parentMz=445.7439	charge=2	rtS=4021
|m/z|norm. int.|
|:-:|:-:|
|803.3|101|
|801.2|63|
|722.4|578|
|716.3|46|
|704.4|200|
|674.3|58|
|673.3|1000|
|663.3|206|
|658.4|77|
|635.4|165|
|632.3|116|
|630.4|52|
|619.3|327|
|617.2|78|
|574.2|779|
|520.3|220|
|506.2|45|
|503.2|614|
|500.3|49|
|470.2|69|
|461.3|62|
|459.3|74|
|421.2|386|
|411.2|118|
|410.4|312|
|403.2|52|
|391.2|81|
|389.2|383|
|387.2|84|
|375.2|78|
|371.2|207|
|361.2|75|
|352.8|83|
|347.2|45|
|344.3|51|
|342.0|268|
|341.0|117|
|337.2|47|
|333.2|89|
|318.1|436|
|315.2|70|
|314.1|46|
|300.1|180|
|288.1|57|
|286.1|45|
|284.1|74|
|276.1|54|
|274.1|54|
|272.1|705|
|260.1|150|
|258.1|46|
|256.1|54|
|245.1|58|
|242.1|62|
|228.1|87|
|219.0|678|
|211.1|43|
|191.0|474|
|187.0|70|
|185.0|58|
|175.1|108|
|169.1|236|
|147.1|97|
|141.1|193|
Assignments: {"175.1": "y1", "274.1": "y2", "421.2": "y3", "520.3": "y4", "635.4": "y5", "318.1": "y5^2", "722.4": "y6", "410.4": "y7^2", "169.1": "b2", "371.2": "b4", "470.2": "b5", "617.2": "b6", "716.3": "b7", "403.2": "y3-H2O", "704.4": "y6-H2O", "352.8": "y6-H2O^2", "141.1": "a2", "228.1": "a3"}
Candidates, best first:
- APSDVFVR (confidence 99%)
Monoisotopic mass: 889.4658 Da; Share of listed intensity explained: 30%; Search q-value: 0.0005; Neutral mass: 889.473 Da; Residues the ladder does not order: none

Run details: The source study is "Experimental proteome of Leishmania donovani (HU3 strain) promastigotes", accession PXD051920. Origin (species): Leishmania donovani. Experimental condition: strain: HU3; material: promastigote cells; time: mid-logarithmic growth phase; medium: RPMI with 10% fetal bovine serum and hemin. Enzyme: trypsin. These spectra were measured on LTQ Orbitrap Velos. Fragment masses are of low resolution, good to about 0.5 m/z.